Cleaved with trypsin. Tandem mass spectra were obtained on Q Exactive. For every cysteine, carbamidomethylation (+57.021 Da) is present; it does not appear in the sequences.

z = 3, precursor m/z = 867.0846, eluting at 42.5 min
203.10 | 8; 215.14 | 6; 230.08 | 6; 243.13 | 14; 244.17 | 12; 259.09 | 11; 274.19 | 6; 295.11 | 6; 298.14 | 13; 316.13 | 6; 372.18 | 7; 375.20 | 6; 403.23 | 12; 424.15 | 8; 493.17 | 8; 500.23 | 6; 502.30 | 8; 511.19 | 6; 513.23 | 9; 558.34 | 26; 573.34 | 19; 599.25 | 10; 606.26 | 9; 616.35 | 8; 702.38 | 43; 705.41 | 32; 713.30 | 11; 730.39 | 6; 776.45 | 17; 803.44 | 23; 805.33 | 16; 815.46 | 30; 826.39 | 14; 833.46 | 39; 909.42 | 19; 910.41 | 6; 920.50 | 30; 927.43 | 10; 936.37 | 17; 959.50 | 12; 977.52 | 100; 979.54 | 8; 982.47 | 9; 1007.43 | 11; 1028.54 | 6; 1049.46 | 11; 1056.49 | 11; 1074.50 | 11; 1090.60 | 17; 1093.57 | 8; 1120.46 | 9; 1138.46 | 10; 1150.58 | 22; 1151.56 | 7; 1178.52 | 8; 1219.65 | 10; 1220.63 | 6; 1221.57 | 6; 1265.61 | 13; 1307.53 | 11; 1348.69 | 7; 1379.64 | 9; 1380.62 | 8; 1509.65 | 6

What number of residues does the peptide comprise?
Peptide length = 24 residues.

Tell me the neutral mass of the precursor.
M = (m/z − 1.00728) × 3 = 2598.232 Da.

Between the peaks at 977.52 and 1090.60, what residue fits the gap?
The gap amounts to 113.08; the matching residue is leucine or isoleucine (L/I) at residue mass 113.08.

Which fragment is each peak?
274.19 y2 +VR
558.34 y5 +GQV
705.41 y6 +F
776.45 y7 +A
833.46 y8 +G
920.50 y9 +S
977.52 y10 +G
1090.60 y11 +I
1219.65 y12 +E
1348.69 y13 +E
203.10 b2 +TT
500.23 b5 +PAE
1007.43 b9
1138.46 b10 +M
1380.62 b12 +LE
1509.65 b13 +E
959.50 y10-H2O
1120.46 b10-H2O
215.14 int(LE-CO)
243.13 int(LE)
259.09 int(EE)
372.18 int(LEE)
513.23 int(PAESQ)

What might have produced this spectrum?
TTPAESQYEMLEEIGSGAFGQVVR
How sure: almost certain